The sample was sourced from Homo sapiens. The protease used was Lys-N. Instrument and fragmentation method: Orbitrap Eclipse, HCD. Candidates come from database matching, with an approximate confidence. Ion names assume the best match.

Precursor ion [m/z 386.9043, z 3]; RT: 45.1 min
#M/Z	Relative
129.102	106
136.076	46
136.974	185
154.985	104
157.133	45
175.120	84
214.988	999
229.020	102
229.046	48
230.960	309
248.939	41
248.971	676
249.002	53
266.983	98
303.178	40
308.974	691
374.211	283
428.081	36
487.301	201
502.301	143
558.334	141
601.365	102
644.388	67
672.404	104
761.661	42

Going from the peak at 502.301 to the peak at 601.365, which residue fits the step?
gap=99.064; residue=valine (V); residue mass=99.068

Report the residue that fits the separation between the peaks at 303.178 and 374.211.
Measured gap 71.033 versus residue mass 71.037: a match to alanine (A).

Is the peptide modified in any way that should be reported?
No, none.

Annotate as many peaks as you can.
175.120,y1
303.178,y2
374.211,y3
487.301,y4
558.334,y5
502.301,b4
601.365,b5
672.404,b6
136.076,imm Y

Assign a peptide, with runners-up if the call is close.
KPLYVALAQR [secure]